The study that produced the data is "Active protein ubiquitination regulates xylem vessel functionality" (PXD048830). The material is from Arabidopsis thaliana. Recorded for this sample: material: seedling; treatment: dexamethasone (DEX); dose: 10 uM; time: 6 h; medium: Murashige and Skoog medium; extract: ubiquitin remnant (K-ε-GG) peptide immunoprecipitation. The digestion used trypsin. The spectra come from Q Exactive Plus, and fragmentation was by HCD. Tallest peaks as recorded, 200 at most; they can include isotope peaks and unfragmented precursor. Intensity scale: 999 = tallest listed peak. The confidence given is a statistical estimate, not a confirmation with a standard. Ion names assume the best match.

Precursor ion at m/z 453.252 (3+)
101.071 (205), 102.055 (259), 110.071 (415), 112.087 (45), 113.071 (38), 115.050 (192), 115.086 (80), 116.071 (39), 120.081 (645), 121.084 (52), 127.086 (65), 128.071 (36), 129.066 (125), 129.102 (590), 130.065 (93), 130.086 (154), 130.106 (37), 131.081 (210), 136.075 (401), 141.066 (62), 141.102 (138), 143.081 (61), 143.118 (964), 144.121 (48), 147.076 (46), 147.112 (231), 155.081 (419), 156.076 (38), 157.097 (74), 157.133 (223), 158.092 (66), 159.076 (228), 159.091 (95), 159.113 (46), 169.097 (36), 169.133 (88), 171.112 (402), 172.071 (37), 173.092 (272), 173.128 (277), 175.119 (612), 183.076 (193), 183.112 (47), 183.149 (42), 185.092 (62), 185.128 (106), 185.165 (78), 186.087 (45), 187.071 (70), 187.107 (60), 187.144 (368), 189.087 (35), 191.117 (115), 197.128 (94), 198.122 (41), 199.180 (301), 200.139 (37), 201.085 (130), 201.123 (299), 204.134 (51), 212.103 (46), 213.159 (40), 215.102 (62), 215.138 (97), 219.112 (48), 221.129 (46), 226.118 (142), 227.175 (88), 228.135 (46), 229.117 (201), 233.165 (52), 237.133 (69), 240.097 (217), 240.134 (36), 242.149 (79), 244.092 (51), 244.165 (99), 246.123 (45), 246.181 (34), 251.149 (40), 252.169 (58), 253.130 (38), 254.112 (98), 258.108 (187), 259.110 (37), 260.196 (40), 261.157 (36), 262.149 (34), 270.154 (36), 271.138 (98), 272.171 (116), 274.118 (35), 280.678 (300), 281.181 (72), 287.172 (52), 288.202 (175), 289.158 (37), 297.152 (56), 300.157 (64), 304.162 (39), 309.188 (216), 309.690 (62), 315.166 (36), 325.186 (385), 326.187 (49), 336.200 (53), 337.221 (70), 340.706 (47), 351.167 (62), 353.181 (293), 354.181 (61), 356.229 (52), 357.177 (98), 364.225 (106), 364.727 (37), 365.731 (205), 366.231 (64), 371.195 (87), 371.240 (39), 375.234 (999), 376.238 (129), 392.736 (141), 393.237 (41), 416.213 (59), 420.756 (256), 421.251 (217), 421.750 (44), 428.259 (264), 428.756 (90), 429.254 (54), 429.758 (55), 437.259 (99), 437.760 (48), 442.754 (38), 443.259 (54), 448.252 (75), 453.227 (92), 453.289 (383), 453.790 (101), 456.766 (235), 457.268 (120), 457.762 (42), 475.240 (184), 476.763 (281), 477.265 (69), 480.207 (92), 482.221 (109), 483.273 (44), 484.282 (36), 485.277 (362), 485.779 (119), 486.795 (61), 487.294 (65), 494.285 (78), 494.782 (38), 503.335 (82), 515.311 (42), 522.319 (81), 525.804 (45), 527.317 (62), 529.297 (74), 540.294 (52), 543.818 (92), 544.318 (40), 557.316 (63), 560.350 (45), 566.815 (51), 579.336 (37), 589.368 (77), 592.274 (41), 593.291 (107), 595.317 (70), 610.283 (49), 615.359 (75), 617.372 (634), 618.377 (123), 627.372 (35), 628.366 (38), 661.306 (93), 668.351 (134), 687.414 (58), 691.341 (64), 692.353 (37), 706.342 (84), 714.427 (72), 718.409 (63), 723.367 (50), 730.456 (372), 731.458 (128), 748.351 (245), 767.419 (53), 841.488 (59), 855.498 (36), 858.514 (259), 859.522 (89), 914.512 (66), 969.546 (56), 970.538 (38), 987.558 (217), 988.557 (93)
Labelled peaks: Q immonium = 101.071; a(1) = 102.055; R-NH3 immonium = 112.087; y(1)-NH3 = 158.092; a(2) = 173.092; y(1) = 175.119; b(2)-H2O = 183.076; b(2) = 201.085; int. AAV = 242.149; b(3)-H2O = 254.112; y(2) = 288.202; int. AVE = 300.157; y(4)++ = 309.188; y(4)++ 13C = 309.690; b(4)-H2O = 353.181; b(4)-H2O 13C = 354.181; int. VEQ = 357.177; y(5)++ = 365.731; y(5)++ 13C = 366.231; b(4) = 371.195; y(3) = 375.234; y(3) 13C = 376.238; y(6)-H2O++ = 420.756; y(6)-NH3++ = 421.251; y(6)-NH3++ 13C = 421.750; int. LK[GG]S = 443.259; b(5)-H2O = 482.221; y(7)-H2O++ = 485.277; y(7)-H2O++ 13C = 485.779; y(7)++ = 494.285; y(7)++ 13C = 494.782; y(8)++ = 543.818; y(8)++ 13C = 544.318; y(9)++ = 579.336; b(6)-H2O = 610.283; y(4) = 617.372; y(4) 13C = 618.377; b(7)-H2O = 723.367; y(5) = 730.456; y(5) 13C = 731.458; y(6)-NH3 = 841.488; y(6) = 858.514; y(6) 13C = 859.522; y(7)-H2O = 969.546; y(7) = 987.558; y(7) 13C = 988.557
Potential peptides:
* EAAVEQLK[GG]SIR, probability 99%
Intensity explained: 32%; Backbone bonds with an ion: 9 of 10; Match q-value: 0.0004; Species: Arabidopsis thaliana; Measured neutral mass: 1356.734 Da; Order not shown by the fragments: E1-A2
Likely also present: HVVFGQVIEGM[Oxidation]K, charge 3, m/z 453.91; its peaks: y(1) = 147.112; b(2) = 237.133; b(3) = 336.200; y(3) = 351.167; b(4) = 483.273; b(5) = 540.294; y(5) = 593.291; b(6) = 668.351; b(7) = 767.419